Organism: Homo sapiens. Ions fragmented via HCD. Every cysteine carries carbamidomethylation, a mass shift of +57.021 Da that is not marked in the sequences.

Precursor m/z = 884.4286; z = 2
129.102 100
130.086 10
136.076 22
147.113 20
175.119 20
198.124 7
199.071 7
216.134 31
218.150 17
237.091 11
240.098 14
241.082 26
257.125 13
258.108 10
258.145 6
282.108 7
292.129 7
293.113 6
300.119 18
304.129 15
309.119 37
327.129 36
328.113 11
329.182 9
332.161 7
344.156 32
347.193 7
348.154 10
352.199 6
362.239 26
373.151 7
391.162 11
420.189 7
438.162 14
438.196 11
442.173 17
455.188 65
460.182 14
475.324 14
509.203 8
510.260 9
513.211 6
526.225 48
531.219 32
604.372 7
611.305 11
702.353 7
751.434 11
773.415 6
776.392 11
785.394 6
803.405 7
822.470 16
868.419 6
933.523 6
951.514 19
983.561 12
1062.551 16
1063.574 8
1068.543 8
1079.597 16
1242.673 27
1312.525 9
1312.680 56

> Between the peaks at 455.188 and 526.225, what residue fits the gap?
Spacing 71.037 -> alanine (A), residue mass 71.037.

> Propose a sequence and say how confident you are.
* (pyro)-QSQQAYQEAFEISKK [firm]

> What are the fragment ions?
129.10 -> y1-H2O, 130.09 -> y1-NH3, 136.08 -> imm(Y), 147.11 -> y1, 199.07 -> b2, 309.12 -> b3-H2O, 327.13 -> b3, 344.16 -> int(SQQ), 348.15 -> int(EAF), 362.24 -> y3, 438.16 -> b4-NH3, 455.19 -> b4, 475.32 -> y4, 509.20 -> b5-NH3, 526.23 -> b5, 751.43 -> y6, 776.39 -> y13-H2O^2, 785.39 -> y13^2, 822.47 -> y7, 951.51 -> y8, 1062.55 -> y9-NH3

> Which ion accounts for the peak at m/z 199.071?
The identity of the m/z 199.071 peak is b2: the first 2 residues (QS), charge 1+.

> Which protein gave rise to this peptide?
14-3-3 protein zeta/delta (YWHAZ, P63104), residues 144 to 158.